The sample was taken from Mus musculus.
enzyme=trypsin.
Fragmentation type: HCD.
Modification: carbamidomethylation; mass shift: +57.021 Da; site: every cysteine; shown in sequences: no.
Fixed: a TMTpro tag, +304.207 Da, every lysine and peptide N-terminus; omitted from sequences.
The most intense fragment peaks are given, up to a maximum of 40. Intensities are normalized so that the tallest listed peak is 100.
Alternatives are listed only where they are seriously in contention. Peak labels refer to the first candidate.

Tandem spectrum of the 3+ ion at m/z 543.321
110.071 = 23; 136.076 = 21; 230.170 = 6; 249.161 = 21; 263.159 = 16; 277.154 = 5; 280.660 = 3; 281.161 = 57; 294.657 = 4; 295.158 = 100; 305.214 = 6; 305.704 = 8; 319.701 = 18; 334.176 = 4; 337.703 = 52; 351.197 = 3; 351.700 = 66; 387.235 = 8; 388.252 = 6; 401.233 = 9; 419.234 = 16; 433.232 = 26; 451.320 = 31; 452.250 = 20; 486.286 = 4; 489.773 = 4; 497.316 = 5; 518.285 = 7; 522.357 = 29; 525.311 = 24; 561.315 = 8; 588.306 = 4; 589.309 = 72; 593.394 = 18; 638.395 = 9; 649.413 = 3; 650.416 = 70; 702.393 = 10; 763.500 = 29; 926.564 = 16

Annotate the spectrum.
451.32,y1
522.36,y2
593.39,y3
650.42,y4
763.50,y5
926.56,y6
452.25,b1
589.31,b2
295.16,b2^2
702.39,b3
351.70,b3^2
433.23,b4^2
489.77,b5^2
518.29,b6^2
525.31,b2-CH4SO
638.40,b3-CH4SO
561.32,a2
249.16,LY-CO internal
277.15,LY internal
334.18,YLG internal
110.07,imm(H)
136.08,imm(Y)
305.21,tag ion

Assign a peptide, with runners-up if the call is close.
1) M[+15.9949]HLYLGAAK	high, 99%

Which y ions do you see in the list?
y1, y2, y3, y4, y5 and y6.

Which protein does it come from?
Acetyl-CoA carboxylase 1 (Acaca, Q5SWU9), residues 1400 to 1408; the same sequence is also encoded elsewhere (other genes: 1).

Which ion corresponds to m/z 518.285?
The ion b6^2 accounts for m/z 518.285: the first 6 residues (MHLYLG), charge 2+.